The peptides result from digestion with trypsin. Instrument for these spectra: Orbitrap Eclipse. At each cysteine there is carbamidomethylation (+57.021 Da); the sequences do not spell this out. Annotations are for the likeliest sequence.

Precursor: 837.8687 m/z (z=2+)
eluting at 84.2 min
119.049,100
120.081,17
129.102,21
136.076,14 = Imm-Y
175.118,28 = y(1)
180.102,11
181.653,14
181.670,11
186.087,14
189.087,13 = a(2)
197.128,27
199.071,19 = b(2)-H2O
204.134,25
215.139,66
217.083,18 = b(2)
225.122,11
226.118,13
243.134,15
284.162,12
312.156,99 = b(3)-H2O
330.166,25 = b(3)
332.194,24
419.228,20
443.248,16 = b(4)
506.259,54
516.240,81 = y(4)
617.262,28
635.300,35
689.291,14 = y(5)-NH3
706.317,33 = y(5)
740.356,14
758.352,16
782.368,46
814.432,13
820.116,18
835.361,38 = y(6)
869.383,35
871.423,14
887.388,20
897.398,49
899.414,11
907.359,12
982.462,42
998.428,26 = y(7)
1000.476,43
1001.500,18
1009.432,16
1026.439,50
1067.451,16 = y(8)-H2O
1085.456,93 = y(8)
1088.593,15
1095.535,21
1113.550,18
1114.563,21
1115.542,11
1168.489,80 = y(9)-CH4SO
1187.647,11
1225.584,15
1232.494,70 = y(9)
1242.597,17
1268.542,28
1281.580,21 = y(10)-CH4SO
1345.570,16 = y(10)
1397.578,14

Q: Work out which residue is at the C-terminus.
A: Residue: arginine (R).

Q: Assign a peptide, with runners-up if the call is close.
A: DTLIM[+15.9949]SYEW[+3.9949]PEDR
Est. probability: 0.90